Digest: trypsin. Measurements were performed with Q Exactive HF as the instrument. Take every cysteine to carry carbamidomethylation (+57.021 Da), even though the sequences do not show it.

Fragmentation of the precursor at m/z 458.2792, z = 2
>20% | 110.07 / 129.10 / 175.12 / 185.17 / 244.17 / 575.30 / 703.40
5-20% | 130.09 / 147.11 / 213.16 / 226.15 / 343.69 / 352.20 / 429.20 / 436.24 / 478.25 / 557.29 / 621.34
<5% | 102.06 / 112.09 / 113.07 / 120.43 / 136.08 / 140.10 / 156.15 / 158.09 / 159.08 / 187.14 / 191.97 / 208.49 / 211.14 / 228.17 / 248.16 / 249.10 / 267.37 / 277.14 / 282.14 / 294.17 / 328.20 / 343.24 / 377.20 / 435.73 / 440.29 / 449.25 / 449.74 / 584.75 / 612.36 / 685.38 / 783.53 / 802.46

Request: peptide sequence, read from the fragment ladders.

The precursor is at m/z 458.2792, its charge is 2+, and its neutral mass is 914.544 Da.

The y ions, taken from the C-terminus, build up from water plus a proton (19.018):
y1 147.11: +128.09 = K
y3 377.20: +230.09 = a gap consistent with E + T, or M + V
y4 478.25: +101.05 = T
y5 575.30: +97.05 = P
y6 703.40: +128.10 = K
y7 802.46: +99.06 = V
MH+ exceeds the last y ion by 113.09, corresponding to L/I

These steps get as far as LVKPT<gap 230.09>K, leaving the gaps open. Mass does not tell L from I, so L stands for either.

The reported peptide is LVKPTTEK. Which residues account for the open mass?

230.09 Da is TE, whose residues add up to 230.090.
Total: 914.544 Da calculated, 914.544 Da from the precursor.

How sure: firm
Annotation: immonium E = 102.06, y1-H2O = 129.10, y1-NH3 = 130.09, y1 = 147.11, a2 = 185.17, b4-NH3++ = 211.14, b2 = 213.16, internal KP = 226.15, internal VK = 228.17, y6-NH3++ = 343.69, y6++ = 352.20, y3 = 377.20, internal PTTE = 429.20, y4 = 478.25, y5-H2O = 557.29, y5 = 575.30, y6-H2O = 685.38, y6 = 703.40, y7 = 802.46